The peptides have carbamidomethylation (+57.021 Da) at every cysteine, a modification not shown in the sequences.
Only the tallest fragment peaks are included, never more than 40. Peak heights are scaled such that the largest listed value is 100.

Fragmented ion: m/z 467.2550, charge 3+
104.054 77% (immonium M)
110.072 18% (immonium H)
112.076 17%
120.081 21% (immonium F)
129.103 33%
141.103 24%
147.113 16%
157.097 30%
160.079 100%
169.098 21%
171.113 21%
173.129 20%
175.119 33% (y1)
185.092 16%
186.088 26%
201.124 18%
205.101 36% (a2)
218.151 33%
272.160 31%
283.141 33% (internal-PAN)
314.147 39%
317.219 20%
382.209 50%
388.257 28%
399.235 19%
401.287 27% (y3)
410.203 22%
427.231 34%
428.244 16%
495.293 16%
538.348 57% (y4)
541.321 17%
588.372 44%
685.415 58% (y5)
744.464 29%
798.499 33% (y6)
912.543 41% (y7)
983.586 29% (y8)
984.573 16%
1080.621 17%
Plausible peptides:
1. MTSPANLFHILR (0.99)
PTMs: none
Calculated monoisotopic mass: 1398.7442 Da
Matched intensity: 37%
Backbone bonds with an ion: 7 of 11
From protein: 2-oxoglutarate dehydrogenase, mitochondrial (tca-7, Q7SC30)
Taxon: Neurospora crassa
Precursor neutral mass: 1398.743 Da
Specificity: one end was not made by the enzyme
Order taken from the database: M1-P4

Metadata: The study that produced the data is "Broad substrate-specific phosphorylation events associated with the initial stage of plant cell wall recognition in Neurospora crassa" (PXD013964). The biological material was derived from Neurospora crassa. Sample details: strain: FGSC 2489; genotype: wild type; medium: Vogel's salts, pre-grown on 2% sucrose; treatment: D-xylose; dose: 2 mM; time: 2 minute. Digestion was done with trypsin. The instrument in this experiment was Q Exactive.